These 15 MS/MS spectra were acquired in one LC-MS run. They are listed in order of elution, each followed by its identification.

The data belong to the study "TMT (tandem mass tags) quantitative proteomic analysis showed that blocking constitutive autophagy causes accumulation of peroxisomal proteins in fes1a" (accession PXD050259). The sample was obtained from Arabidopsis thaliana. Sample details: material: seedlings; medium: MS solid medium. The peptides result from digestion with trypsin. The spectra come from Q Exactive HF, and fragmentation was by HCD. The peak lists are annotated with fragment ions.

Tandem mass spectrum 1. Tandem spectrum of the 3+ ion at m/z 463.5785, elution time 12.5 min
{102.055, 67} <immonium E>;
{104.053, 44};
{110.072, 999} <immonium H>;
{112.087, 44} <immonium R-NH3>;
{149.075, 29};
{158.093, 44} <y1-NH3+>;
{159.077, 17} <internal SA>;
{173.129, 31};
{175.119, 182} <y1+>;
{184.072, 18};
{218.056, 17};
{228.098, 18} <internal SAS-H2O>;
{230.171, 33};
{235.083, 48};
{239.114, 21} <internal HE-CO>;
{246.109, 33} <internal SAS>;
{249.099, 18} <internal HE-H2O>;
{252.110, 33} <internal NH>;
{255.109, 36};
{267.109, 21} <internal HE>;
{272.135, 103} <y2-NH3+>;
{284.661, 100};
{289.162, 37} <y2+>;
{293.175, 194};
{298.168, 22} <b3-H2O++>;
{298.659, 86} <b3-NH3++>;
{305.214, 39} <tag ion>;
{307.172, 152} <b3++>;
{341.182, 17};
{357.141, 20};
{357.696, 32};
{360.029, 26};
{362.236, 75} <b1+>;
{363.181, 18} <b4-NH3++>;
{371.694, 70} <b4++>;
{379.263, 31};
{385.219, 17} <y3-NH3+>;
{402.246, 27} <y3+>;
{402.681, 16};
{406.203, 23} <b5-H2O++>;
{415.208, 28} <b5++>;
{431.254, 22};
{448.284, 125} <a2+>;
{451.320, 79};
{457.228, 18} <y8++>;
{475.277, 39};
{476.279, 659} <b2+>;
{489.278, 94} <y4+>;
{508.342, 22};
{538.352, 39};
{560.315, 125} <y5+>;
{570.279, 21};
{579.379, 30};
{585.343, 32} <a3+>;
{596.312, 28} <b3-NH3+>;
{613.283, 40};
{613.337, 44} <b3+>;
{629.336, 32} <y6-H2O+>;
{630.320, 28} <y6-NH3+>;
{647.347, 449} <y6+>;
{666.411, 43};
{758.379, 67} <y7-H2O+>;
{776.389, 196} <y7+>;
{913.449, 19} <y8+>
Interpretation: [TMTpro]-GNHESASINR, 0.99
Modified residues: a TMTpro tag on the N-terminus
Formula: C50[13C]7H94N18[15N]2O20
Error: +0.6 ppm
Intensity explained: 80%
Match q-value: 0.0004

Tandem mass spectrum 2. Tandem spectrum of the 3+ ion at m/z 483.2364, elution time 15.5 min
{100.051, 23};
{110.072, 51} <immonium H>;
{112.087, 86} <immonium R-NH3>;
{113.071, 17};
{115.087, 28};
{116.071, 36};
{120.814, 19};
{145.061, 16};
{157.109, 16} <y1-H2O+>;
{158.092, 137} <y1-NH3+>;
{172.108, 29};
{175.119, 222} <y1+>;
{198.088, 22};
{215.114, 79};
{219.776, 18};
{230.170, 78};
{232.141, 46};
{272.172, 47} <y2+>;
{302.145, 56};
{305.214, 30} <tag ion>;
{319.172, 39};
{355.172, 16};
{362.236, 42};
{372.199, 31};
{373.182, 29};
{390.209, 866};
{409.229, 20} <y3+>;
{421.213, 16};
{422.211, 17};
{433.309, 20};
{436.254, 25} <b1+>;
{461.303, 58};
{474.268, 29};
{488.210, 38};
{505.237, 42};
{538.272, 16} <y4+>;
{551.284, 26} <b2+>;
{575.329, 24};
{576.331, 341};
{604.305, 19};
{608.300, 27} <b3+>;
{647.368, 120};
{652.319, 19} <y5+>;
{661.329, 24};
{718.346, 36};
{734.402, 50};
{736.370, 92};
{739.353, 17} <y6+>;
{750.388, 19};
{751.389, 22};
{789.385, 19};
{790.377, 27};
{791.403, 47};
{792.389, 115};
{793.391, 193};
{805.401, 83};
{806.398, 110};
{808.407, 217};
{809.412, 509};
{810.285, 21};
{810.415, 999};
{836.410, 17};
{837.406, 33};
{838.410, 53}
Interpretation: [TMTpro]-MDGTSNEHPR, 0.90
Modified residues: a TMTpro tag on the N-terminus
Formula: C52[13C]7H95N17[15N]2O21S
Error: +1.9 ppm
Intensity explained: 13%
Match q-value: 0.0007
Protein: Protein disulfide isomerase-like 1-3 (PDIL1-3, Q8VX13)
Protein positions: 495-504

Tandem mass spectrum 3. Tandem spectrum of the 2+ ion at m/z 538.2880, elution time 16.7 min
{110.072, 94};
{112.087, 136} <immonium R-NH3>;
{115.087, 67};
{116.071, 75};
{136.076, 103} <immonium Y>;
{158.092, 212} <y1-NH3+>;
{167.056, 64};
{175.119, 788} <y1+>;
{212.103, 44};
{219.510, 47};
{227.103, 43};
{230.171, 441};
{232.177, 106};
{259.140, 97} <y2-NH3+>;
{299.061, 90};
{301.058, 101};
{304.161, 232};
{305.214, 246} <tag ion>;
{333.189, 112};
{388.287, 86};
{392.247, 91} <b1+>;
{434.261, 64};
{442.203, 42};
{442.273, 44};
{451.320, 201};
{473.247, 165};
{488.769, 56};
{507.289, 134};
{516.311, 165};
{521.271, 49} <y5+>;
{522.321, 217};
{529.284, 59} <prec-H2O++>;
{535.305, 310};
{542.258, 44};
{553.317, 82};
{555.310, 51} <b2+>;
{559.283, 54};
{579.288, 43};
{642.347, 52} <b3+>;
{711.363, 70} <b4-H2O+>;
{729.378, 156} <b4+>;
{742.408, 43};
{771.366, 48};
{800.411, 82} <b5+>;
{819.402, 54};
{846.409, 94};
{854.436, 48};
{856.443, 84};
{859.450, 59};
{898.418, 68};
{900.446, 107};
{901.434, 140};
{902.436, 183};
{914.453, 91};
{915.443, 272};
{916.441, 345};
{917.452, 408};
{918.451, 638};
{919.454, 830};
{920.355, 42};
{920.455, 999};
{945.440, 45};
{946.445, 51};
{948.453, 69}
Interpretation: [TMTpro]-SYSSATR, 0.99
Modified residues: a TMTpro tag on the N-terminus
Formula: C39[13C]7H75N11[15N]2O16
Error: -1.5 ppm
Intensity explained: 22%
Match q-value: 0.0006

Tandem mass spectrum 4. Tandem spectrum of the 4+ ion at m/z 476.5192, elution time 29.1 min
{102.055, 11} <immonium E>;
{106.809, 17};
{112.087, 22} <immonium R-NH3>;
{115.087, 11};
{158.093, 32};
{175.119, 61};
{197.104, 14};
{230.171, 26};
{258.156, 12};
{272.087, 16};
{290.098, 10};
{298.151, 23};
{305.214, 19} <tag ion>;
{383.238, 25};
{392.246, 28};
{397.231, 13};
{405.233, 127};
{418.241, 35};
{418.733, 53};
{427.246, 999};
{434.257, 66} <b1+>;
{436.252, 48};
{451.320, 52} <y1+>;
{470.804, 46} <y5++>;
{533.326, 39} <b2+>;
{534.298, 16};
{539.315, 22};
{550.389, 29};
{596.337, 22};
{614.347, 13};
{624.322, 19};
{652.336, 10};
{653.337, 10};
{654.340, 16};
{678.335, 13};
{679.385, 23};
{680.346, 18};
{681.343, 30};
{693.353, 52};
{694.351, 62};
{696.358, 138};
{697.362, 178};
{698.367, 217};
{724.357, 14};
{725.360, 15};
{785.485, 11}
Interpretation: [TMTpro]-EVADEDPVHRK[TMTpro], 0.90
Modified residues: a TMTpro tag on the N-terminus and a TMTpro tag on K11
Formula: C70[13C]14H137N19[15N]4O26
Error: +1.1 ppm
Intensity explained: 9%
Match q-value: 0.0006
Protein: UBP1-associated protein 2A (UBA2A, Q9LES2)
Protein positions: 131-141

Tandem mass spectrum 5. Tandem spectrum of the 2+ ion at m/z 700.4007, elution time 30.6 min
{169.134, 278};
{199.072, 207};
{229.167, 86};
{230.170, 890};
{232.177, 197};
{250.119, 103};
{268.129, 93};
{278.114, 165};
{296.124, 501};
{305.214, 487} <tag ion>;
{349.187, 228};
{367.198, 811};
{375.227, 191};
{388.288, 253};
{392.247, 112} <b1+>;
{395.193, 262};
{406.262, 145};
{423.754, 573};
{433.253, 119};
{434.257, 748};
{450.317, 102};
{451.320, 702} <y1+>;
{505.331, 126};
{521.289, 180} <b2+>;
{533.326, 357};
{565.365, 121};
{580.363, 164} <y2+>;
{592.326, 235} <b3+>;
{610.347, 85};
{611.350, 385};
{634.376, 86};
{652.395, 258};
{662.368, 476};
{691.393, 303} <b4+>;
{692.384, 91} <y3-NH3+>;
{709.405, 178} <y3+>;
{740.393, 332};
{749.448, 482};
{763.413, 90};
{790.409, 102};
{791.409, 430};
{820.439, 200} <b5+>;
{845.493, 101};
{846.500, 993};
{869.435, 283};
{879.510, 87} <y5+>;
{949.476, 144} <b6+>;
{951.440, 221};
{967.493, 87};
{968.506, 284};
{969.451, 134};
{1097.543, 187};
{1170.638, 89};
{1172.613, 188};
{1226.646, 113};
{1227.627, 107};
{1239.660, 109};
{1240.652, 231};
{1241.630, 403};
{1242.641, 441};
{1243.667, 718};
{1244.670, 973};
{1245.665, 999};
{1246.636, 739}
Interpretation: [TMTpro]-SEAVEEK[TMTpro], 0.90
Modified residues: a TMTpro tag on the N-terminus and a TMTpro tag on K7
Formula: C48[13C]14H104N10[15N]4O21
Error: +1.2 ppm
Intensity explained: 15%
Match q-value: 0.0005

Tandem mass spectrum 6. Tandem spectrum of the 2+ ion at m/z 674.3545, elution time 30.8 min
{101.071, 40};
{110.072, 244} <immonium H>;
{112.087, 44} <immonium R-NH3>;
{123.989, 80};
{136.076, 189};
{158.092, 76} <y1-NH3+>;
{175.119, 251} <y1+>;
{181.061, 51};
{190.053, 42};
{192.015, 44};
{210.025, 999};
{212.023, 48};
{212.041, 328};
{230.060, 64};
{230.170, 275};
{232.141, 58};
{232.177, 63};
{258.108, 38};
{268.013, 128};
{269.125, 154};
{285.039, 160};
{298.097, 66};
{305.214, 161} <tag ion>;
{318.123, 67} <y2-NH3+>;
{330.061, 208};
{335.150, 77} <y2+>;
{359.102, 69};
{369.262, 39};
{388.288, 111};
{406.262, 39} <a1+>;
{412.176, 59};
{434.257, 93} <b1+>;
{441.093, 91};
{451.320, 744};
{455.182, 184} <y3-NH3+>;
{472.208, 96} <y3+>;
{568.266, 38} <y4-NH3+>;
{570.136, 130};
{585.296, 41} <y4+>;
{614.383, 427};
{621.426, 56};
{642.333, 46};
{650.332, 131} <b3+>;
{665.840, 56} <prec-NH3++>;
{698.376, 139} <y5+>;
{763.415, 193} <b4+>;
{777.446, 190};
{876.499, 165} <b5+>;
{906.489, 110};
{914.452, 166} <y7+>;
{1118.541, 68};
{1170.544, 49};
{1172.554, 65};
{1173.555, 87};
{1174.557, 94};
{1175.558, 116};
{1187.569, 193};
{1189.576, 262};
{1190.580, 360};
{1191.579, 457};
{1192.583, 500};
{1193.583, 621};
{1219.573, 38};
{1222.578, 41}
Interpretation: [TMTpro]-ESELIHC[Carbamidomethyl]R, 0.99
Modified residues: a TMTpro tag on the N-terminus and carbamidomethylation on C7
Formula: C50[13C]7H95N15[15N]2O18S
Error: +0.5 ppm
Intensity explained: 22%
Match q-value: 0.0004
Protein: Chlorophyll a-b binding protein 6, chloroplastic (LHCA1, Q01667)
Protein positions: 85-92

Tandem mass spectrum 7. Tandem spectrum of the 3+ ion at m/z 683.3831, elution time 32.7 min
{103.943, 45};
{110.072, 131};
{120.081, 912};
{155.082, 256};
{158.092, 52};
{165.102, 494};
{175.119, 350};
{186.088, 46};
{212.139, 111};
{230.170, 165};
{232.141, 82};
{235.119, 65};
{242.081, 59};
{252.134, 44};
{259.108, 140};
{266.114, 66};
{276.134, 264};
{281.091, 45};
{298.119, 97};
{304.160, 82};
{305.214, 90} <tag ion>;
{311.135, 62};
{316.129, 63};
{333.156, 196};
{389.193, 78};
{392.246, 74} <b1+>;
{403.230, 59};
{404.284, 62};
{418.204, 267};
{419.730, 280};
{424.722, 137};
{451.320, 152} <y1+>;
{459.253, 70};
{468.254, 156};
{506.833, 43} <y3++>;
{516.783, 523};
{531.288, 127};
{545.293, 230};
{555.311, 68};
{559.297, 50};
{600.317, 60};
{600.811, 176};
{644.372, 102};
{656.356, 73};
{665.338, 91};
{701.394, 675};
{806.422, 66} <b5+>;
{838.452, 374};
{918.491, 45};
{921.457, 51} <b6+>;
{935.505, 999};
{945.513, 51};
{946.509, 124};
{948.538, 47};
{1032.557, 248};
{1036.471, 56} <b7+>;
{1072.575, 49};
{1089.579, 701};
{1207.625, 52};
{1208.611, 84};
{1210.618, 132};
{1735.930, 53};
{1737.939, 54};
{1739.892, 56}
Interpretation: [TMTpro]-SVEADDDK[TMTpro]EK[TMTpro], 0.90
Modified residues: a TMTpro tag on the N-terminus, a TMTpro tag on K8 and a TMTpro tag on K10
Formula: C69[13C]21H149N15[15N]6O31
Error: +1.0 ppm
Intensity explained: 5%
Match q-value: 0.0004

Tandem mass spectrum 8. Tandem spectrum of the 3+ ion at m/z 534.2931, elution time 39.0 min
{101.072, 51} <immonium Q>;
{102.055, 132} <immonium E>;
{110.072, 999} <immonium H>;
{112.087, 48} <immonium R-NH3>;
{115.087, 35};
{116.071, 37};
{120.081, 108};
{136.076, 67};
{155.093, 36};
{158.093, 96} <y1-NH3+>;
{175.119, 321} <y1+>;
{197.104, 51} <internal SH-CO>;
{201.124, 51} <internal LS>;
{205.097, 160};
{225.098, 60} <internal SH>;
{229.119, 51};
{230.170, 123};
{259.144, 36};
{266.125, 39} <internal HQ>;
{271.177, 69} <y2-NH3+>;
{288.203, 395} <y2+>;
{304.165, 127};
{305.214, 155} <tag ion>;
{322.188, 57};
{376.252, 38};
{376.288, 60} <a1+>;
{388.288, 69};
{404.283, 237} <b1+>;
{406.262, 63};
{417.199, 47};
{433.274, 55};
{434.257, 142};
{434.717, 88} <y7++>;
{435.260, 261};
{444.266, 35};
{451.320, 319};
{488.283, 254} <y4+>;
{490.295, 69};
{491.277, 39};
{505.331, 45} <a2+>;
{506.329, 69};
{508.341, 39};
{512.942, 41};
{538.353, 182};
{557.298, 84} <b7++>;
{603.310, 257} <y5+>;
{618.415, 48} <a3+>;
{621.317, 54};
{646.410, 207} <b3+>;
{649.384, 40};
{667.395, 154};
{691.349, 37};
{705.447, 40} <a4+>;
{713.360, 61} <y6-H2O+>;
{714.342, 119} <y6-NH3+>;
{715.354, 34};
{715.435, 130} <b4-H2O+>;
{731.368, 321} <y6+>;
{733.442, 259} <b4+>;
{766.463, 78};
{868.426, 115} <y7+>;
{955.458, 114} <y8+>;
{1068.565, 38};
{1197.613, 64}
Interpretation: [TMTpro]-VELSHQDAELR, 0.99
Modified residues: a TMTpro tag on the N-terminus
Formula: C62[13C]7H114N18[15N]2O23
Error: +2.1 ppm
Intensity explained: 64%
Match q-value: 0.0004

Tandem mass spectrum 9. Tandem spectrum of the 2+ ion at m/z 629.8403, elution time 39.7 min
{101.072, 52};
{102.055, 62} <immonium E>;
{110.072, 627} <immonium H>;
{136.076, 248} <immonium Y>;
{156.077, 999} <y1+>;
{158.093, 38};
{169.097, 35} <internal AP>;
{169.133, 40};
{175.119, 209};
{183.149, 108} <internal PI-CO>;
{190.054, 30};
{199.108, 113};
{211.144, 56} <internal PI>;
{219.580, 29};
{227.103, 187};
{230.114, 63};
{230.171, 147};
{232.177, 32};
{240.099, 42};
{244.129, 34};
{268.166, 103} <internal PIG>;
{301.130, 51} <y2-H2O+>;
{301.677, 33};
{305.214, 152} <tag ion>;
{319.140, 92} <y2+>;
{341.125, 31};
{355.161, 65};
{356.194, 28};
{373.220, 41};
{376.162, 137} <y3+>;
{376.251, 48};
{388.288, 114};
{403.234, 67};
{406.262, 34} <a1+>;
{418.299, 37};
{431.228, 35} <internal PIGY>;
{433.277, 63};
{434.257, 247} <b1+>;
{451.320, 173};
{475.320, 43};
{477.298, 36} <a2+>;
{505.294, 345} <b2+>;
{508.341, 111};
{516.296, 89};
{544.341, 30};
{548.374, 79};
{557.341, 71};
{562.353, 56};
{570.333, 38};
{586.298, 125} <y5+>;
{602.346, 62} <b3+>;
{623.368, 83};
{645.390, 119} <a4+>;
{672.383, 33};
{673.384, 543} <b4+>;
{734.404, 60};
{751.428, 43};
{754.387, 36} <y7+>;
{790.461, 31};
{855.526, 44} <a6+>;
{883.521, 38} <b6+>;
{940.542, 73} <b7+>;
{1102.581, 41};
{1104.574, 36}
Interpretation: [TMTpro]-EAPAPIGYH, 0.99
Modified residues: a TMTpro tag on the N-terminus
Formula: C52[13C]7H88N12[15N]2O16
Error: -1.4 ppm
Intensity explained: 63%
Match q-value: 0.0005

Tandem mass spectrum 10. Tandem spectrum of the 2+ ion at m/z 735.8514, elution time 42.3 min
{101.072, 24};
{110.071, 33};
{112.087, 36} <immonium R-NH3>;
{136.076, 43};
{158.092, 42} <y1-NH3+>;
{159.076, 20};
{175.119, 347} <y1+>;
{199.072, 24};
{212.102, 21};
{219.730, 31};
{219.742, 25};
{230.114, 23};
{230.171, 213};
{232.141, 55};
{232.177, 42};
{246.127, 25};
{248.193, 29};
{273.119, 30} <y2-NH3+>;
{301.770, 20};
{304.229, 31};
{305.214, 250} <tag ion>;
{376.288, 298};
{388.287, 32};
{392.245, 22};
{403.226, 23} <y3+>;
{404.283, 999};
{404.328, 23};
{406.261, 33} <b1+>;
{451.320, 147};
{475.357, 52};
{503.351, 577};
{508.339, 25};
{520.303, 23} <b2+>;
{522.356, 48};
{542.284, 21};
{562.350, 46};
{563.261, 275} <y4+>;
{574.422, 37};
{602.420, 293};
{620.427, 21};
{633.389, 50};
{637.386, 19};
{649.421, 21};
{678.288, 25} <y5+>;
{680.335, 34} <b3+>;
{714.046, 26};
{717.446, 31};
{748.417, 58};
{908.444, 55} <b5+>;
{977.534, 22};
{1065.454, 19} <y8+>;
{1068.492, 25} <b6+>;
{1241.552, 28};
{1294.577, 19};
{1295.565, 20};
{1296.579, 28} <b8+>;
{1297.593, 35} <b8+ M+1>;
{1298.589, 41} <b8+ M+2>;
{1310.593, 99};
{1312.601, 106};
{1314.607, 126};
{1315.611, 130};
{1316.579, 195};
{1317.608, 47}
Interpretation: [TMTpro]-TNC[Carbamidomethyl]IDC[Carbamidomethyl]LDR, 0.99
Modified residues: a TMTpro tag on the N-terminus, carbamidomethylation on C3 and carbamidomethylation on C6
Formula: C52[13C]7H100N16[15N]2O21S2
Error: -3.1 ppm
Intensity explained: 23%
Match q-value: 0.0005

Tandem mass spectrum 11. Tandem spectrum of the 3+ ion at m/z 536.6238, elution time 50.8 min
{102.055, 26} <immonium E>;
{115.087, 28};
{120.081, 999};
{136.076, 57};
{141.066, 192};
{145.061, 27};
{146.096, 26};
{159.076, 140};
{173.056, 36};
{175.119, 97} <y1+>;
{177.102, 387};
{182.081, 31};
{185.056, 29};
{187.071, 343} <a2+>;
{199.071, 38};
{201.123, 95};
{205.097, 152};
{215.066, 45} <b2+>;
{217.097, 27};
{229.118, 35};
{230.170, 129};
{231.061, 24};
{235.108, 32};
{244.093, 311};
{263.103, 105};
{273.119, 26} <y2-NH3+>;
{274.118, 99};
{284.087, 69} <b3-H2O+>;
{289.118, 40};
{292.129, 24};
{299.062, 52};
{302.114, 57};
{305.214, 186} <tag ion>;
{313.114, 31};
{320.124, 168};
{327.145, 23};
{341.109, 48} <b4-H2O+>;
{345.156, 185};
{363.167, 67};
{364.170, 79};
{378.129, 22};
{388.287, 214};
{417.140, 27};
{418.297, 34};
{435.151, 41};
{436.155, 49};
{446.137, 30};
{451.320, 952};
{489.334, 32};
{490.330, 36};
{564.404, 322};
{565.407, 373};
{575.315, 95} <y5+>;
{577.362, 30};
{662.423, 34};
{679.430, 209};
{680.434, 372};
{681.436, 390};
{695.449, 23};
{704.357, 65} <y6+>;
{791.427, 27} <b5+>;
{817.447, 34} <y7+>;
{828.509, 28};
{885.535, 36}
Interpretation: [Acetyl]-GDSGK[TMTpro]LEATIDR, 0.90
Modified residues: acetylation on the N-terminus and a TMTpro tag on K5
Formula: C61[13C]7H115N17[15N]2O25
Error: +0.5 ppm
Intensity explained: 13%
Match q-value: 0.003

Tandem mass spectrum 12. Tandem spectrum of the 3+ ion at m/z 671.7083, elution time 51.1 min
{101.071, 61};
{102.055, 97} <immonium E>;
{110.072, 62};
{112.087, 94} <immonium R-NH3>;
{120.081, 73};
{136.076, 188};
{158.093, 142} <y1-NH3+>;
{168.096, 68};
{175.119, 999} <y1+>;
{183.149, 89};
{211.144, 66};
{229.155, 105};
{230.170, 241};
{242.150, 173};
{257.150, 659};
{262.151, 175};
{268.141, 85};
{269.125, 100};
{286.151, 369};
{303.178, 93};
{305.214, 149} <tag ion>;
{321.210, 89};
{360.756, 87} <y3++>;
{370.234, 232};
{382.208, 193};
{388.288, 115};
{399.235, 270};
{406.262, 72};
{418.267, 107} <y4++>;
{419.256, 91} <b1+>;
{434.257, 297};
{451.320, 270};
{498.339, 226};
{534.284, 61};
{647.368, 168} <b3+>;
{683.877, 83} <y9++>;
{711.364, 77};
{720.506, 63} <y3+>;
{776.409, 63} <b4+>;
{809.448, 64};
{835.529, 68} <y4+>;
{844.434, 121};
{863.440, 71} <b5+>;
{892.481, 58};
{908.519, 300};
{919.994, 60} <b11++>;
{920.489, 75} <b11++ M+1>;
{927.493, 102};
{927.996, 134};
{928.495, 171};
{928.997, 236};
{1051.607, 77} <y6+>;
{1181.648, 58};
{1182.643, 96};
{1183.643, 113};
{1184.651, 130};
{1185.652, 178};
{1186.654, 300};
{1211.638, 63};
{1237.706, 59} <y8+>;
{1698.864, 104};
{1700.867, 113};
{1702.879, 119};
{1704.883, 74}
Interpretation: [TMTpro]-NLDESVTDDK[TMTpro]LR, 0.99
Modified residues: a TMTpro tag on the N-terminus and a TMTpro tag on K10
Formula: C73[13C]14H147N19[15N]4O30
Error: -0.2 ppm
Intensity explained: 27%
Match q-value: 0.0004

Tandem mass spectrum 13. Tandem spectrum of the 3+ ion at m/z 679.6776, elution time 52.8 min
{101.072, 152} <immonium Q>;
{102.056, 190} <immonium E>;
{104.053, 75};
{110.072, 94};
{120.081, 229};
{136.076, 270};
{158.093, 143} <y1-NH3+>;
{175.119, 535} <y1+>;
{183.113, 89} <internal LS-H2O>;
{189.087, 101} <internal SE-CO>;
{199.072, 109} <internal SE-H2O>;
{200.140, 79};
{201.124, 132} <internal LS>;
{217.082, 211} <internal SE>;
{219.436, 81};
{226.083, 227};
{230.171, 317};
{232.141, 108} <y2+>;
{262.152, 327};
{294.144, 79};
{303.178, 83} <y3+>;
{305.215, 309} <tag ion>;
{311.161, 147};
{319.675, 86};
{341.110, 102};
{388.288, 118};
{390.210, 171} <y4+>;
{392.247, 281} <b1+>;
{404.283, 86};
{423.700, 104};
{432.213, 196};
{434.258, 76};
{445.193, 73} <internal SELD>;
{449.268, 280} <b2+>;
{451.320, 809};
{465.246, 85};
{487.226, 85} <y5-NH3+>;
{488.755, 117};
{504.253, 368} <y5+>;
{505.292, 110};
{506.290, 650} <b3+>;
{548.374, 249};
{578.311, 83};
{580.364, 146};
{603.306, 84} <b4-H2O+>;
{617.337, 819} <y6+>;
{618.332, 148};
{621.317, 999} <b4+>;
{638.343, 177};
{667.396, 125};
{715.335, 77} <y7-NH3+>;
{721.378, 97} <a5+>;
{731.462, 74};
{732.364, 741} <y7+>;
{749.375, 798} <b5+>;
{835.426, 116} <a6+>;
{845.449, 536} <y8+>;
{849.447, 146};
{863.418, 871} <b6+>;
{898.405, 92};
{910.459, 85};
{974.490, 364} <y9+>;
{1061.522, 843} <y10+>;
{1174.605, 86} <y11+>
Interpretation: [TMTpro]-SGGDQNLSELDINSAGR, 0.99
Modified residues: a TMTpro tag on the N-terminus
Formula: C76[13C]7H138N24[15N]2O33
Error: +0.7 ppm
Intensity explained: 67%
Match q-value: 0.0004

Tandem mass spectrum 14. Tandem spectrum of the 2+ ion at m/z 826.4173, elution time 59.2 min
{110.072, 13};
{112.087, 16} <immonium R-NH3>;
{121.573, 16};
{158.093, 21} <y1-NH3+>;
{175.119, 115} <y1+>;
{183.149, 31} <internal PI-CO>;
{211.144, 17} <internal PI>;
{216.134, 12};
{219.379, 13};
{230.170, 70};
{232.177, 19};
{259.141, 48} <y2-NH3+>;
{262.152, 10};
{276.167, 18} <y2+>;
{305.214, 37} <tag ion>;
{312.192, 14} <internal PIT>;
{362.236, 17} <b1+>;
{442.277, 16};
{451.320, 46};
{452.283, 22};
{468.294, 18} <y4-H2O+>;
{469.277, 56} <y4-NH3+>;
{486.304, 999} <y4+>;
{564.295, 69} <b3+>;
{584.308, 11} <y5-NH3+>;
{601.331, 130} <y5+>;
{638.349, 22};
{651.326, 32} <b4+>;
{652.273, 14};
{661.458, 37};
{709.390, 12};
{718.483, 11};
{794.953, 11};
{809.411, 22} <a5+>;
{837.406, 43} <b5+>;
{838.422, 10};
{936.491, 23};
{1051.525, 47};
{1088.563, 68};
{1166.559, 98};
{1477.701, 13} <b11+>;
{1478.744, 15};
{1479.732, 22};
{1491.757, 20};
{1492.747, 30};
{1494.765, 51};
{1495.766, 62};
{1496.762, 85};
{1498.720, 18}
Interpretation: [TMTpro]-GSDSWVDDPITR, 0.99
Modified residues: a TMTpro tag on the N-terminus
Formula: C65[13C]7H111N17[15N]2O25
Error: +1.6 ppm
Intensity explained: 66%
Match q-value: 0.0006

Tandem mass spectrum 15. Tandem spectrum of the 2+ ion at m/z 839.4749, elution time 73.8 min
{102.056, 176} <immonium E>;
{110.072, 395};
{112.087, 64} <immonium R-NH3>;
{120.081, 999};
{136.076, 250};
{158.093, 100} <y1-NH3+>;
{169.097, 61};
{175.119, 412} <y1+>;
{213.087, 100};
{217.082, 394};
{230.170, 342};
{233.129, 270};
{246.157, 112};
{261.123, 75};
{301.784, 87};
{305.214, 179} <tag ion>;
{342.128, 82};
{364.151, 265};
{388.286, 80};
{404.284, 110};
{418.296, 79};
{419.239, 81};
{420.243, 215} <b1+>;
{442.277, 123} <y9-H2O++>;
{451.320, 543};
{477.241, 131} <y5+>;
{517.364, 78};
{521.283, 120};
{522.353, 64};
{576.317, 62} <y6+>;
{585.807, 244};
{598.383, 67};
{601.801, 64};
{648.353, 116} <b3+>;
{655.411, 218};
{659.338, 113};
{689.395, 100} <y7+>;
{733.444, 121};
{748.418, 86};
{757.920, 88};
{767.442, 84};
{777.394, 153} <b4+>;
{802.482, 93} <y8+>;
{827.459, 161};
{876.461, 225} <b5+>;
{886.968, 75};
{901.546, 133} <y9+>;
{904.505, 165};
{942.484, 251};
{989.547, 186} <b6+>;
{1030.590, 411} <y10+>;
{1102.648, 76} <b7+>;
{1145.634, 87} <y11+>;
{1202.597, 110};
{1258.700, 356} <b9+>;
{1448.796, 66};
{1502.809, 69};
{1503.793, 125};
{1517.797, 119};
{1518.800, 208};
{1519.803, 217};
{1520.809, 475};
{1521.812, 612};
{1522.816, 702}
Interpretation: [TMTpro]-DIDEVILVGGSTR, 0.99
Modified residues: a TMTpro tag on the N-terminus
Formula: C66[13C]7H125N17[15N]2O25
Error: +4.9 ppm
Intensity explained: 27%
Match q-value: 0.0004